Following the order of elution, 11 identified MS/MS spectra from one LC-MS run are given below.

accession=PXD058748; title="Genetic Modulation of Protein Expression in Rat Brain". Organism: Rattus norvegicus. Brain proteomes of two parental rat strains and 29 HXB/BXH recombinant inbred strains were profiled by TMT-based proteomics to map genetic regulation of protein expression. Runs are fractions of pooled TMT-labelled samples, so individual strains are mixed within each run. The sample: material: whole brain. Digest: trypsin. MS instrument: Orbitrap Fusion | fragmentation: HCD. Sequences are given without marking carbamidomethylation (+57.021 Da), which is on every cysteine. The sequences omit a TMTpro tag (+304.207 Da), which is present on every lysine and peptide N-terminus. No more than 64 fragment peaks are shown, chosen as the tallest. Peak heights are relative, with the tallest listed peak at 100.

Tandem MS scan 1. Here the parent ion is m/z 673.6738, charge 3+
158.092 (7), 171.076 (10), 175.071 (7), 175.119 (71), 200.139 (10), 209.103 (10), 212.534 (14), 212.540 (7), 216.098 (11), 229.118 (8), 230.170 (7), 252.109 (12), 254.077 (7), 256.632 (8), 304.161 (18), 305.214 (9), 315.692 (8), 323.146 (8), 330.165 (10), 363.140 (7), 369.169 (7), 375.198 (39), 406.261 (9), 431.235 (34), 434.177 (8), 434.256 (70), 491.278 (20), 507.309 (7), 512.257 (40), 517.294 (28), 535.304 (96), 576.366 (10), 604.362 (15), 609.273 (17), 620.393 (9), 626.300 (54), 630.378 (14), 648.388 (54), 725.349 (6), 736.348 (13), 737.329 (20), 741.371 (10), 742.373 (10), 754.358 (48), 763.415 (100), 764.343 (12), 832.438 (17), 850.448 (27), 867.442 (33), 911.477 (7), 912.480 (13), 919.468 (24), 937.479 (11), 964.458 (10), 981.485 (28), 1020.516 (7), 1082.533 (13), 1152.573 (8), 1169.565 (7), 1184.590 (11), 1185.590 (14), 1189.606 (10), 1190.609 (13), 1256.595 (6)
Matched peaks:
y1 +R	175.119
y2 +E	304.161
y3 +A	375.198
y4 +H	512.257
y4++	256.632
y5 +N	626.300
y6 +Q	754.358
y7 +L	867.442
y8 +N	981.485
y9 +T	1082.533
y10 +S	1169.565
y11 +S	1256.595
b1 +E	434.256
b2 +T	535.304
b3 +L	648.388
b4 +D	763.415
b5 +S	850.448
b6 +S	937.479
b8 +TN	1152.573
y1-NH3	158.092
y5-NH3	609.273
y6-H2O	736.348
y6-NH3	737.329
y6-NH3++	369.169
y8-NH3	964.458
b2-H2O	517.294
b3-H2O	630.378
b5-H2O	832.438
b6-H2O	919.468
b7-H2O	1020.516
a1	406.261
a2	507.309
a3	620.393
int(SS)	175.071
int(HA)	209.103
int(TN)	216.098
int(LD)	229.118
int(NH)	252.109
int(NHA)	323.146
int(TLD)	330.165
cleaved tag	305.214
Match: ETLDSSTNLQNHAER
Est. probability: 99%

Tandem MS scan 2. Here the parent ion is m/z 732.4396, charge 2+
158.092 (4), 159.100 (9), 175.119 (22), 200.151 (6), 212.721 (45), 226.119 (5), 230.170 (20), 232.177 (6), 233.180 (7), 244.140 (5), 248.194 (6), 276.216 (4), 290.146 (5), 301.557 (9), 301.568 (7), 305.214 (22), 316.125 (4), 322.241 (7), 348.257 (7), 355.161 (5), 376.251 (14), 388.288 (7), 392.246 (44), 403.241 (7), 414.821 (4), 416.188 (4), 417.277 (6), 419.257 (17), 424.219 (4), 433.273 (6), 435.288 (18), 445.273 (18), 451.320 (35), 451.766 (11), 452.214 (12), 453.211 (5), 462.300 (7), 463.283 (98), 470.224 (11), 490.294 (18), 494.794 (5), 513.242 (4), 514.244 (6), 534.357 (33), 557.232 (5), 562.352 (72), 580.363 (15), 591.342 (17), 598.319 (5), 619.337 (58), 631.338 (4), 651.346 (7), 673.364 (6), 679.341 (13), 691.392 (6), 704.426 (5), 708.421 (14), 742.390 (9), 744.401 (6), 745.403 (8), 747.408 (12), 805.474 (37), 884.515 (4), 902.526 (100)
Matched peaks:
y1 +K	451.320
y2 +E	580.363
y3 +Q	708.421
y4 +P	805.474
y4++	403.241
y5 +P	902.526
y5++	451.766
b1 +S	392.246
b2 +A	463.283
b3 +V	562.352
b6 +PPQ	884.515
y3-NH3	691.392
b2-H2O	445.273
a2	435.288
a3	534.357
int(PQ)	226.119
int(PQE)	355.161
int(PPQE)	452.214
cleaved tag	305.214
Match: SAVPPQEK
Est. probability: 99%

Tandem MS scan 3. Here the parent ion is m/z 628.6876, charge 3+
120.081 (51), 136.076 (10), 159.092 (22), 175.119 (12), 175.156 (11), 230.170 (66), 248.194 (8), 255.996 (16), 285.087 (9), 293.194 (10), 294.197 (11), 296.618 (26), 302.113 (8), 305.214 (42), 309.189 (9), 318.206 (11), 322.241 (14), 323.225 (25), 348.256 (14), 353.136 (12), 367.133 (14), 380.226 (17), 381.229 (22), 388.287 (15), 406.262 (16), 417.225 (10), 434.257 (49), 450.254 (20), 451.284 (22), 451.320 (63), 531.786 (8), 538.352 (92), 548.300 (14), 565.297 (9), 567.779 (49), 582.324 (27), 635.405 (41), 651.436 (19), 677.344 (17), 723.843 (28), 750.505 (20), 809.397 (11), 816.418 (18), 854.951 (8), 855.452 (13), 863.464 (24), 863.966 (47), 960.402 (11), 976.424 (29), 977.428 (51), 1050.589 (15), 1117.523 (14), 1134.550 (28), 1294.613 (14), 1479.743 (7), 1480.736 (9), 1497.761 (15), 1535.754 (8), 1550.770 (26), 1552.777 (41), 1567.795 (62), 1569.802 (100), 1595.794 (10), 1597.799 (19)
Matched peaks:
y1 +K	451.320
y2 +S	538.352
y3 +I	651.436
y4 +V	750.505
b1 +E	434.257
b2 +N	548.300
b3 +E	677.344
b4++ +R	417.225
b6 +WD	1134.550
b6++	567.779
b4-NH3	816.418
b6-NH3	1117.523
a1	406.262
W immonium	159.092
cleaved tag	305.214
Match: ENERWDVISK
Est. probability: 99%

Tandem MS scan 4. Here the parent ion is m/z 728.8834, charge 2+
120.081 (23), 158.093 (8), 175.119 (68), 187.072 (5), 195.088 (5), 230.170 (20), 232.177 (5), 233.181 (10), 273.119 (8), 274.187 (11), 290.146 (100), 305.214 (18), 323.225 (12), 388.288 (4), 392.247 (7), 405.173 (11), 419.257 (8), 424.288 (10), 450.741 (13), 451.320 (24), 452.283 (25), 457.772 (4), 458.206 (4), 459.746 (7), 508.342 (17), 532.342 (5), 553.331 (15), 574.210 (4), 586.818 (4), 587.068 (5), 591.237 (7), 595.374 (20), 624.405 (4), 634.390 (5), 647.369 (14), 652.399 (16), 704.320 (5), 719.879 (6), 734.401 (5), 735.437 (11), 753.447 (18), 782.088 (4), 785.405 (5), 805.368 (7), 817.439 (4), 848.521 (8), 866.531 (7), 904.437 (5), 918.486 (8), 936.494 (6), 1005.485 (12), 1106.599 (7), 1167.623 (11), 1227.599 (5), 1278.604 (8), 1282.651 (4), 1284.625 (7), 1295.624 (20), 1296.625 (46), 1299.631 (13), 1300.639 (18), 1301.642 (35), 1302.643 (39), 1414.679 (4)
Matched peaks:
y1 +R	175.119
y2 +D	290.146
y3 +D	405.173
y5 +GE	591.237
y6 +I	704.320
y7 +T	805.368
y8 +V	904.437
y9 +T	1005.485
b1 +F	452.283
b2 +T	553.331
b3 +V	652.399
b4 +T	753.447
b5 +I	866.531
b8 +GED	1167.623
b9 +D	1282.651
y1-NH3	158.093
y2-NH3	273.119
y5-NH3	574.210
b3-H2O	634.390
b4-H2O	735.437
b5-H2O	848.521
a1	424.288
a3	624.405
precursor-H2O++	719.879
int(GE)	187.072
F immonium	120.081
cleaved tag	305.214
Match: FTVTIGEDDR
Est. probability: 99%

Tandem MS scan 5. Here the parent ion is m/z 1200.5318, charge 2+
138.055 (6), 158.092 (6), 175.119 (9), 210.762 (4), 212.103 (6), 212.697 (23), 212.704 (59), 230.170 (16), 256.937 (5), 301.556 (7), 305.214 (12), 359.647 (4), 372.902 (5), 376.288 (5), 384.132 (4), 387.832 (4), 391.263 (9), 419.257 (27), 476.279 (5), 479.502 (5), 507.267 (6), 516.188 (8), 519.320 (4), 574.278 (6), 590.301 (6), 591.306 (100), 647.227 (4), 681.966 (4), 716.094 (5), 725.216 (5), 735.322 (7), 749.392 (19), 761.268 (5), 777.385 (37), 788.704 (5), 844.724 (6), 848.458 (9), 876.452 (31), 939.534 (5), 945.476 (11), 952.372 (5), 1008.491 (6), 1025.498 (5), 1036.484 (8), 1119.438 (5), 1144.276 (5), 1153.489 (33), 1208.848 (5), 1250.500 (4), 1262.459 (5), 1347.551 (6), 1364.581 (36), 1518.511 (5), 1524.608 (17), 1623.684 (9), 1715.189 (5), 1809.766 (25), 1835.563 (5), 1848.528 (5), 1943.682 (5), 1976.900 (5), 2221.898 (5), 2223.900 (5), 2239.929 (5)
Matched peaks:
y1 +R	175.119
y4 +NFA	507.267
y10	1153.489
y12 +PN	1364.581
y13 +C	1524.608
y14 +V	1623.684
y15 +W	1809.766
b1 +N	419.257
b2 +G	476.279
b3 +D	591.306
b4 +W	777.385
b5 +V	876.452
b6 +C	1036.484
y1-NH3	158.092
y6-NH3	735.322
y8-NH3	952.372
y11-NH3	1250.500
y12-NH3	1347.551
b3-NH3	574.278
a1	391.263
a4	749.392
a5	848.458
a6	1008.491
int(PN)	212.103
int(PSCGN)	516.188
int(PSCGNM)	647.227
cleaved tag	305.214
Match: NGDWVCPNPSCGNMNFAR
Est. probability: 99%

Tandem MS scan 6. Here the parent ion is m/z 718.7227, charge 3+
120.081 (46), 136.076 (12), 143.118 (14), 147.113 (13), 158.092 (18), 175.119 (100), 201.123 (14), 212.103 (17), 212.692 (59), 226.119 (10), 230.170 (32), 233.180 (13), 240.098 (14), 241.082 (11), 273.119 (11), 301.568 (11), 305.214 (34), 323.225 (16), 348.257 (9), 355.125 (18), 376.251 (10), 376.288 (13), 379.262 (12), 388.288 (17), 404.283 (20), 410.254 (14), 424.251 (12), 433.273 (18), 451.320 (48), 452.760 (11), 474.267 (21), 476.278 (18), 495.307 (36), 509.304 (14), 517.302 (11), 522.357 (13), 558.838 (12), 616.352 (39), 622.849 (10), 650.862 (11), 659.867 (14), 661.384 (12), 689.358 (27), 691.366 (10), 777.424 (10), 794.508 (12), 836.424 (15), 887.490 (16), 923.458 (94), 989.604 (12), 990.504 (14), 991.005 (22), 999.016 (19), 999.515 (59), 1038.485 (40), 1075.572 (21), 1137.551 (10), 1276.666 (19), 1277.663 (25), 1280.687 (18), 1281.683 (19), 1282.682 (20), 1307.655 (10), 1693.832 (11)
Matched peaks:
y1 +R	175.119
y4 +GLE	474.267
y6 +SQ	689.358
y7 +F	836.424
y8 +S	923.458
y9 +D	1038.485
y10 +V	1137.551
y12 +GL	1307.655
y16	1693.832
b5++	424.251
b6++ +G	452.760
b7++ +L	509.304
b8++ +V	558.838
b9++ +D	616.352
b10++ +S	659.867
y1-NH3	158.092
b6-NH3	887.490
b10-H2O++	650.862
int(SQG)	273.119
F immonium	120.081
cleaved tag	305.214
Match: RVGTEGLVDSFSQGLER
Est. probability: 99%

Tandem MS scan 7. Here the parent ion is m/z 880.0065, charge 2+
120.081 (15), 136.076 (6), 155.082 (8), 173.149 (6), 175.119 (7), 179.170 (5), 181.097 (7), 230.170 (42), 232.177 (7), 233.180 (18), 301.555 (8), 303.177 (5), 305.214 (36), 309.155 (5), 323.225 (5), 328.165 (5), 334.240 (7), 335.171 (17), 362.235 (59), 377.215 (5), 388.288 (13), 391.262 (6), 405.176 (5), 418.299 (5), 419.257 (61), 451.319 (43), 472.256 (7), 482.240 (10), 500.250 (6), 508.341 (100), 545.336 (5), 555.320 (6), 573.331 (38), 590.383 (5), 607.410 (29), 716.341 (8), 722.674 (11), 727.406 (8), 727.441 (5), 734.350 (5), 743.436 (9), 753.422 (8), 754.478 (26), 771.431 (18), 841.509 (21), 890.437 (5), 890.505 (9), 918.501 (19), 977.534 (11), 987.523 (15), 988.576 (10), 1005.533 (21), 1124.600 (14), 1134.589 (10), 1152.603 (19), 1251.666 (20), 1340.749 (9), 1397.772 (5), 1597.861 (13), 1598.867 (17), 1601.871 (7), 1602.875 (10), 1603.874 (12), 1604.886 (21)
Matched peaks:
y1 +K	451.319
y2 +G	508.341
y3 +V	607.410
y4 +F	754.478
y5 +S	841.509
y6 +F	988.576
y10	1340.749
y11 +G	1397.772
b1 +G	362.235
b2 +G	419.257
b4 +PG	573.331
b6 +PT	771.431
b7 +F	918.501
b8 +S	1005.533
b9 +F	1152.603
b10 +V	1251.666
y3-NH3	590.383
b4-H2O	555.320
b6-H2O	753.422
b8-H2O	987.523
b9-H2O	1134.589
a1	334.240
a2	391.262
a4	545.336
a6	743.436
a7	890.505
a8	977.534
a9	1124.600
int(GP)	155.082
int(GPGP)	309.155
int(PGPTF)	500.250
F immonium	120.081
cleaved tag	305.214
Match: GGPGPTFSFVGK
Est. probability: 99%

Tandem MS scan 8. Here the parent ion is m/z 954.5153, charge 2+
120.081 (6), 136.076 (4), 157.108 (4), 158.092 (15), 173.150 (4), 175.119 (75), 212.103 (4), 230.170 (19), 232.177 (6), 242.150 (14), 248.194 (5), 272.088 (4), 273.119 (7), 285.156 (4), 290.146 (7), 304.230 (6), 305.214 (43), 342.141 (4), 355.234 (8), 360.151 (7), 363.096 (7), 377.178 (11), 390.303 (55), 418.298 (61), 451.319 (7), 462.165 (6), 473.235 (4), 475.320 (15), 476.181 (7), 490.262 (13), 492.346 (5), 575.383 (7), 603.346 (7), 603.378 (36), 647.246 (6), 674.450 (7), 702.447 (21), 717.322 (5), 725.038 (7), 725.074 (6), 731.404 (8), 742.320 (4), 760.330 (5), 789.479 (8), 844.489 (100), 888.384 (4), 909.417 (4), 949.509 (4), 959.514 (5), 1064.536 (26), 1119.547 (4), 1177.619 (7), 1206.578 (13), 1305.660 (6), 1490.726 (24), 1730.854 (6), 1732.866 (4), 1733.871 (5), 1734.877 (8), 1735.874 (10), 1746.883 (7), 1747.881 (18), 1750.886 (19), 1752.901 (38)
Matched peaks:
y1 +R	175.119
y2 +D	290.146
y3 +S	377.178
y4 +I	490.262
y5 +I	603.346
y6 +Q	731.404
y7 +I	844.489
y8 +D	959.514
y9 +C	1119.547
y10 +S	1206.578
y13 +GQV	1490.726
b1 +I	418.298
b2 +G	475.320
b3 +Q	603.378
b4 +V	702.447
b5 +S	789.479
b6 +C	949.509
b7 +D	1064.536
b8 +I	1177.619
y1-H2O	157.108
y1-NH3	158.092
y2-NH3	273.119
y3-NH3	360.151
y4-NH3	473.235
a1	390.303
a3	575.383
a4	674.450
int(IQ)	242.150
int(GQV)	285.156
int(IQI)	355.234
int(SCD)	363.096
int(VSCD)	462.165
int(SCDI)	476.181
cleaved tag	305.214
Match: IGQVSCDIQIISDR
Est. probability: 99%

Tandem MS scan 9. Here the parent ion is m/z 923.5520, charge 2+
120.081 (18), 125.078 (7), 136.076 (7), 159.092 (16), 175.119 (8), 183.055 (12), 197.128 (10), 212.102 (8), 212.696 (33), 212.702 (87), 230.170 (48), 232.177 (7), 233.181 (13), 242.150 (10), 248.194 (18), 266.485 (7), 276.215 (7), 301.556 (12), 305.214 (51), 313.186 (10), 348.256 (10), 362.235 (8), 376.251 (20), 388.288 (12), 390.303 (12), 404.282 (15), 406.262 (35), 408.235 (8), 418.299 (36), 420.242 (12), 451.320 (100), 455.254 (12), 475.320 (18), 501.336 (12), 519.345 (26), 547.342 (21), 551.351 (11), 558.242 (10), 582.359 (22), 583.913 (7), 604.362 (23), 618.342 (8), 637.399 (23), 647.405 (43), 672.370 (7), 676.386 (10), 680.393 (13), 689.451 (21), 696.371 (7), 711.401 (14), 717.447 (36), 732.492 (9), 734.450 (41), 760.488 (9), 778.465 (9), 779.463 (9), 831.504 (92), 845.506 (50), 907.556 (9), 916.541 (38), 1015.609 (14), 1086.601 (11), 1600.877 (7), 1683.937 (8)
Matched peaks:
y1 +K	451.320
y2 +W	637.399
y3 +P	734.450
y4 +P	831.504
b1 +L	418.299
b2 +E	547.342
b3 +G	604.362
b4 +L	717.447
b5 +Q	845.506
b6 +A	916.541
b7 +V	1015.609
a1	390.303
a2	519.345
a4	689.451
int(VP)	197.128
int(LQ)	242.150
int(LQA)	313.186
W immonium	159.092
cleaved tag	305.214
Match: LEGLQAVPPWK
Est. probability: 90%

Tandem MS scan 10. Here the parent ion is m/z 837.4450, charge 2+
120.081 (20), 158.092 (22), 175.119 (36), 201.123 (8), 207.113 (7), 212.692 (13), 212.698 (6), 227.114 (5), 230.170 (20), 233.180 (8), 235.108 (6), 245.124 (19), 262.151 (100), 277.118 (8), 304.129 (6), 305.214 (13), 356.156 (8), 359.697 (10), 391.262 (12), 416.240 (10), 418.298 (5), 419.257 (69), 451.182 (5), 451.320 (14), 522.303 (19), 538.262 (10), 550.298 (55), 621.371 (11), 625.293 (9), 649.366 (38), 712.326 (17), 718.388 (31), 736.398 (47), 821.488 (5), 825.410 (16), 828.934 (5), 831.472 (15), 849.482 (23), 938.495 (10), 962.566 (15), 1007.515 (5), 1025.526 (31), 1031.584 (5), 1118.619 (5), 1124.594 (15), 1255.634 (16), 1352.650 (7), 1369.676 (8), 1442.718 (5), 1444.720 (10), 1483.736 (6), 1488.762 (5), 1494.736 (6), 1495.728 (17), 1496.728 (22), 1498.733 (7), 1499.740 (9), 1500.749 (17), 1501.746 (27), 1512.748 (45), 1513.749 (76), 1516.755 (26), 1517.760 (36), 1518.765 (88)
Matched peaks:
y1 +R	175.119
y2 +S	262.151
y4 +FE	538.262
y5 +S	625.293
y6 +S	712.326
y7 +L	825.410
y8 +I	938.495
y9 +S	1025.526
y10 +V	1124.594
y11 +M	1255.634
b1 +N	419.257
b2 +M	550.298
b3 +V	649.366
b4 +S	736.398
b5 +I	849.482
b6 +L	962.566
y1-NH3	158.092
y2-NH3	245.124
y9-H2O	1007.515
b4-H2O	718.388
b5-H2O	831.472
b7-H2O	1031.584
b8-H2O	1118.619
a1	391.262
a2	522.303
a3	621.371
a5	821.488
precursor-NH3++	828.934
int(SI)	201.123
int(SF-CO)	207.113
int(SF)	235.108
int(FE)	277.118
int(SSFE)	451.182
F immonium	120.081
cleaved tag	305.214
Match: NMVSILSSFESR
Est. probability: 99%

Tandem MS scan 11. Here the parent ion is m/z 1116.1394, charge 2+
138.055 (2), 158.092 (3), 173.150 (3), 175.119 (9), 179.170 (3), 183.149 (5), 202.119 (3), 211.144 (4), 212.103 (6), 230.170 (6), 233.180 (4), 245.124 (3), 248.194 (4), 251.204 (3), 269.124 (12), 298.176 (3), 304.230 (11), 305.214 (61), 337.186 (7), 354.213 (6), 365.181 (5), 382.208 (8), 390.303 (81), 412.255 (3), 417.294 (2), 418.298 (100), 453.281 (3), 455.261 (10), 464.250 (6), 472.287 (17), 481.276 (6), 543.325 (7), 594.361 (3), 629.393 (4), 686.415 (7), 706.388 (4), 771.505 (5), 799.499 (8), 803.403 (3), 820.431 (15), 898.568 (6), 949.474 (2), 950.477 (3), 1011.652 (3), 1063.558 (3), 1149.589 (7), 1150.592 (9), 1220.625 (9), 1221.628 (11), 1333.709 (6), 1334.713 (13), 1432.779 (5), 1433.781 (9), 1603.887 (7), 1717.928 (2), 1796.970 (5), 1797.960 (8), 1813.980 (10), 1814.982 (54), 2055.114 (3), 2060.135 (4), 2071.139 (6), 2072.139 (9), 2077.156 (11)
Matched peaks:
y1 +R	175.119
y4 +PLS	472.287
y5 +A	543.325
y6 +Y	706.388
y7 +N	820.431
y8 +E	949.474
y10 +SL	1149.589
y11 +A	1220.625
y12 +I	1333.709
y13 +V	1432.779
y17	1813.980
b1 +L	418.298
b3 +PN	629.393
b4 +G	686.415
b5 +L	799.499
b6 +V	898.568
b7 +I	1011.652
y1-NH3	158.092
y2-NH3	245.124
y4-NH3	455.261
y7-NH3	803.403
a1	390.303
a5	771.505
int(PL-CO)	183.149
int(PL)	211.144
int(PN)	212.103
int(PNG)	269.124
int(PLS)	298.176
int(PNGL)	382.208
int(PNGLV)	481.276
int(PNGLVI)	594.361
cleaved tag	305.214
y8 iso1	950.477
y10 iso1	1150.592
y11 iso1	1221.628
Match: LPNGLVIASLENYAPLSR
Est. probability: 99%